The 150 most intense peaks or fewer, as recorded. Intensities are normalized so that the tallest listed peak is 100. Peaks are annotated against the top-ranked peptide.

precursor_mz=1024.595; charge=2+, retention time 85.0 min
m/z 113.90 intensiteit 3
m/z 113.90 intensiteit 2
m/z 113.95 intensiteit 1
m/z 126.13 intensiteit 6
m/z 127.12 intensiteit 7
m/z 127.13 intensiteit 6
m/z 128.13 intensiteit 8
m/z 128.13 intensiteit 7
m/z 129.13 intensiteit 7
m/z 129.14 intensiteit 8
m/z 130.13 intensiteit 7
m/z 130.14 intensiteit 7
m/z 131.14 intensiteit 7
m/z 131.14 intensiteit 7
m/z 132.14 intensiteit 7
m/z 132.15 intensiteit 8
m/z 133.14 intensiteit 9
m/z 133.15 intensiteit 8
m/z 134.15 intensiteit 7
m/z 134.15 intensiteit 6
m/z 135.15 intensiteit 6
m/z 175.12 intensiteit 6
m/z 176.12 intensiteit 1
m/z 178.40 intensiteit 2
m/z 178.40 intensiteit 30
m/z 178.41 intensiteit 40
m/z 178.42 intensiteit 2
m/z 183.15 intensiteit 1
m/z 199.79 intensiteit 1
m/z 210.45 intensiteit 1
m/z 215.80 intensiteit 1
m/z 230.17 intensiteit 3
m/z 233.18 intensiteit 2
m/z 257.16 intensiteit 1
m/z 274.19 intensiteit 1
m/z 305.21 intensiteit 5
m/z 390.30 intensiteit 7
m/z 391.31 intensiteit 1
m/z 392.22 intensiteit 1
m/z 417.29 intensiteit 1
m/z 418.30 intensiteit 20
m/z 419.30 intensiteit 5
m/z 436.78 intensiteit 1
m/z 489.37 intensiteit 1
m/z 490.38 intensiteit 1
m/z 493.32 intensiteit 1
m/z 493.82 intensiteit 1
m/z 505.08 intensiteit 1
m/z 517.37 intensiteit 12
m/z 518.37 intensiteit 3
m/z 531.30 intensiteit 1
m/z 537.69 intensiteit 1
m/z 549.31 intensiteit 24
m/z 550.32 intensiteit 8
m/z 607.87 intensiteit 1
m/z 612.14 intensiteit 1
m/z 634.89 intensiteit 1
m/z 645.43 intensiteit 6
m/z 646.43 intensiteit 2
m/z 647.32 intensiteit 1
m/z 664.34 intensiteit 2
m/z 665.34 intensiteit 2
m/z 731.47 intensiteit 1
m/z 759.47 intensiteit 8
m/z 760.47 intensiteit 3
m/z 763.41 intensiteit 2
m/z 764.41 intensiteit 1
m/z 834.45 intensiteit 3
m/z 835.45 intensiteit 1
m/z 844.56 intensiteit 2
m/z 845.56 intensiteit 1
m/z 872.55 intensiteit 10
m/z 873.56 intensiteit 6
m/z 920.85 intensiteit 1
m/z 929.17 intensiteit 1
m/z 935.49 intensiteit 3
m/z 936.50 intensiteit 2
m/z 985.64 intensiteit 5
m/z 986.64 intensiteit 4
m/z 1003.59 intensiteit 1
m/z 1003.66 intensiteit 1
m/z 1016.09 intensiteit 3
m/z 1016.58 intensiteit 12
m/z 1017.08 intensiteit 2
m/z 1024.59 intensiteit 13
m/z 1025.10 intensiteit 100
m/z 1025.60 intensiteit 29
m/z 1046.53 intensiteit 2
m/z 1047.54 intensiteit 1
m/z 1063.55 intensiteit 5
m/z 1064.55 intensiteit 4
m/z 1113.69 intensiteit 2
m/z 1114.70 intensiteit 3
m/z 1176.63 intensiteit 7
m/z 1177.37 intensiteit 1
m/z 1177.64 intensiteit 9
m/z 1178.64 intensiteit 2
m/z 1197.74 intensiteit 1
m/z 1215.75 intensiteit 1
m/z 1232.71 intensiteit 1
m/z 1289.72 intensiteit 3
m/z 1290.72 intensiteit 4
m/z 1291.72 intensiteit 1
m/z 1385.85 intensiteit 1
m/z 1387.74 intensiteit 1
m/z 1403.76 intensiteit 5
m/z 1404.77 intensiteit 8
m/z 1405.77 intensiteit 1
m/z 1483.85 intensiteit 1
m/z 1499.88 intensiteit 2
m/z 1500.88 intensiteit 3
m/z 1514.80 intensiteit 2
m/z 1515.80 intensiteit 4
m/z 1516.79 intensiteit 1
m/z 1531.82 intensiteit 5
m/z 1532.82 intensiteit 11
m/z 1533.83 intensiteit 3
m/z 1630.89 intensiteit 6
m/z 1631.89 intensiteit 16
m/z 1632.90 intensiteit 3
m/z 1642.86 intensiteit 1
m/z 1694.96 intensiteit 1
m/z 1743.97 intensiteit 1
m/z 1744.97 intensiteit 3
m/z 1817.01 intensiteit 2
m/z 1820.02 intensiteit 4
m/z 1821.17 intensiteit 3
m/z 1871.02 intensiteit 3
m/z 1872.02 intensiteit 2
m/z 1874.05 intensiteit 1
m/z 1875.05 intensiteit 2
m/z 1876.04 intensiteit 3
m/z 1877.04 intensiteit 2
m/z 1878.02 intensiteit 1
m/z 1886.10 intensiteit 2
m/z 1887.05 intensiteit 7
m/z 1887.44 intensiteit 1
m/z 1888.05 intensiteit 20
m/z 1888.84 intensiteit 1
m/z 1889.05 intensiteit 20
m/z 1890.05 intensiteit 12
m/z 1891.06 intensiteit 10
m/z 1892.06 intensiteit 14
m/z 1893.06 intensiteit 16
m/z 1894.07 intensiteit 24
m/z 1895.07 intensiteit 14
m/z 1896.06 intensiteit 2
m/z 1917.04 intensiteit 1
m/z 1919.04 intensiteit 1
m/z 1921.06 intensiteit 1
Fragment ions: 549.31: y4, 418.30: b1, 1024.59: prec^2, 517.37: b2, 872.55: b5, 133.14: tag reporter, 1177.64: y10 13C, 1404.77: y12 13C, 550.32: y4 13C, 759.47: b4, 129.14: tag reporter, 133.15: tag reporter, 132.15: tag reporter, 128.13: tag reporter, 131.14: tag reporter, 129.13: tag reporter, 134.15: tag reporter, 1176.63: y10, 131.14: tag reporter, 128.13: tag reporter, 132.14: tag reporter, 130.13: tag reporter, 390.30: a1, 127.12: tag reporter, 130.14: tag reporter, 127.13: tag reporter, 126.13: tag reporter, 135.15: tag reporter, 134.15: tag reporter, 175.12: y1, 645.43: b3, 1630.89: y14, 873.56: b5 13C, 1403.76: y12, 985.64: b6, 1063.55: y9, 1531.82: y13, 419.30: b1 13C, 305.21: whole tag, 986.64: b6 13C, 1064.55: y9 13C, 1290.72: y11 13C, 1515.80: y13-NH3 13C, 1500.88: b11 13C, 935.49: y8, 760.47: b4 13C, 1289.72: y11, 1114.70: b7 13C, 518.37: b2 13C, 1016.09: prec-NH3^2, 834.45: y7, 936.50: y8 13C, 1514.80: y13-NH3, 844.56: a5, 1113.69: b7, 664.34: y5, 1499.88: b11, 646.43: b3 13C, 665.34: y5 13C, 1178.64: y10 13C2, 1046.53: y9-NH3, 763.41: y6, 835.45: y7 13C, 1405.77: y12 13C2, 531.30: y4-H2O, 764.41: y6 13C, 489.37: a2, 731.47: a4, 845.56: a5 13C, 1516.79: y13-NH3 13C2, 1047.54: y9-NH3 13C, 1291.72: y11 13C2, 647.32: y5-NH3, 257.16: y2-NH3, 1874.05: b14, 391.31: a1 13C, 274.19: y2, 176.12: y1 13C
Plausible peptides:
1. (tmtpro)-LVQNIIQTAVDQFVR (very high)
Modified residues: a TMTpro tag on the N-terminus | Molecular formula: C86[13C]7H155N23[15N]2O26 | Explained intensity: 46% | Order not fixed by the main ion series: Q12-F13

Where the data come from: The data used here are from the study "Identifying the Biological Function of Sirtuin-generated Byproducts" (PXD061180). The origin of the sample is Homo sapiens. Protease used: trypsin. Measured on Orbitrap Fusion Lumos (HCD).